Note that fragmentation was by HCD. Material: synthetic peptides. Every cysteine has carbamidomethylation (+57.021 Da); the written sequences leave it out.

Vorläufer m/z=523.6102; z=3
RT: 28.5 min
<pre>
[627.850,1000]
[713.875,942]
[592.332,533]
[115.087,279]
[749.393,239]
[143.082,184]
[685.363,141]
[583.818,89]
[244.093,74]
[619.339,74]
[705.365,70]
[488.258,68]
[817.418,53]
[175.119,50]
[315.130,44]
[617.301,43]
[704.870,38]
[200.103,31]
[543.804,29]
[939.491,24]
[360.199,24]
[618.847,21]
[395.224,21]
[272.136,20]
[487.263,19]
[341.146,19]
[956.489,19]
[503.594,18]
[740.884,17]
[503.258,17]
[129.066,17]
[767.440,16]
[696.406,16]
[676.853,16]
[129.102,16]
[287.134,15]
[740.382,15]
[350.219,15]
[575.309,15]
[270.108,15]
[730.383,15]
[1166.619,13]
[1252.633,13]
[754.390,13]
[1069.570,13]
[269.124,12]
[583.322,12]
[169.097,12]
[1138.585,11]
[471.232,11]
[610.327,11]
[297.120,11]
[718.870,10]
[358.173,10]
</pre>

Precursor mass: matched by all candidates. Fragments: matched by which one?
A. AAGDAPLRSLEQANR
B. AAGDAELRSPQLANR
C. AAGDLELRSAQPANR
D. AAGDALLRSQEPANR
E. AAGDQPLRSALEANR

A
The b and y ions that match come to 16 for A, 10 for B, 9 for C, 10 for D and 9 for E.

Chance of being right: 99%
Annotated peaks:
175.119 → y1 +R
360.199 → y3 +AN
488.258 → y4 +Q
617.301 → y5 +E
730.383 → y6 +L
817.418 → y7 +S
487.263 → y8++ +R
543.804 → y9++ +L
592.332 → y10++ +P
627.850 → y11++ +A
685.363 → y12++ +D
713.875 → y13++ +G
749.393 → y14++ +A
143.082 → b2 +AA
200.103 → b3 +G
315.130 → b4 +D
272.136 → y2-NH3
471.232 → y4-NH3
956.489 → y8-NH3
1069.570 → y9-NH3
1166.619 → y10-NH3
583.322 → y10-H2O++
583.818 → y10-NH3++
618.847 → y11-H2O++
619.339 → y11-NH3++
676.853 → y12-NH3++
704.870 → y13-H2O++
705.365 → y13-NH3++
740.382 → y14-H2O++
740.884 → y14-NH3++
297.120 → b4-H2O
115.087 → a2
287.134 → a4
129.066 → AG internal
169.097 → AP internal
244.093 → AGD internal
341.146 → GDAP internal
696.406 → PLRSLE internal